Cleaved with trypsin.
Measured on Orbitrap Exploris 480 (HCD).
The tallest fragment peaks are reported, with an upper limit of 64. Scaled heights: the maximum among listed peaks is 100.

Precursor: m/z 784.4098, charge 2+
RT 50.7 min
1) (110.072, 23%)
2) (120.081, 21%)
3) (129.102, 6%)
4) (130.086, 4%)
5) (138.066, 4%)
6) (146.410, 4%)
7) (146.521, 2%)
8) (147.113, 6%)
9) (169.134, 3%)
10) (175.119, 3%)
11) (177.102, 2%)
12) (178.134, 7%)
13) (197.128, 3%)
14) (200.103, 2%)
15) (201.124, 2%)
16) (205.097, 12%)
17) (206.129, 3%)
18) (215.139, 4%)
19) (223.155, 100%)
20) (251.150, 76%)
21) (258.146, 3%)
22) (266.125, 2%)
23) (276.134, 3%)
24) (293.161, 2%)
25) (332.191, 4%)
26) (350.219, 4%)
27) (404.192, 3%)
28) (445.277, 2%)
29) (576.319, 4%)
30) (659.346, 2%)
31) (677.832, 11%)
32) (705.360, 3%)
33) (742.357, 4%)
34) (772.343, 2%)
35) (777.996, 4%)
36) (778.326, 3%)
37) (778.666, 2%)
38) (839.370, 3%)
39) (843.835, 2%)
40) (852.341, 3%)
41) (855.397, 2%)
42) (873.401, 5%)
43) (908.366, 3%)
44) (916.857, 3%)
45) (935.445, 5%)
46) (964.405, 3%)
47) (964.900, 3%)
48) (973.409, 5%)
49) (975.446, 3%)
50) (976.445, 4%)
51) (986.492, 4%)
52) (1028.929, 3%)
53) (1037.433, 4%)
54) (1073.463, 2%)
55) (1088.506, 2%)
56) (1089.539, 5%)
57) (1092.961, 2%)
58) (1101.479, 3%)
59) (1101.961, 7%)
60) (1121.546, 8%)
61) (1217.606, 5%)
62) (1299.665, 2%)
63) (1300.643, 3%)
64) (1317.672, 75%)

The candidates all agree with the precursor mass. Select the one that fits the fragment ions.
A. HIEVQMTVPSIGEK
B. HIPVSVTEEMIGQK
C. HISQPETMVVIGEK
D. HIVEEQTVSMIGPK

Answer B: HIPVSVTEEMIGQK. Matching the b and y ions to the spectrum gives 4 for A, 10 for B, 4 for C and 5 for D.

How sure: secure
Fragment ions:
immonium H: 110.072
y(1)-H2O: 129.102
y(1)-NH3: 130.086
y(1): 147.113
internal PV-CO: 169.134
internal PV: 197.128
internal VT: 201.124
a(2): 223.155
b(2): 251.150
y(2)-NH3: 258.146
y(3): 332.191
y(4): 445.277
y(5): 576.319
y(12)(2+): 659.346
y(6): 705.360
y(8): 935.445
y(10): 1121.546
y(12)-H2O: 1299.665
y(12)-NH3: 1300.643
y(12): 1317.672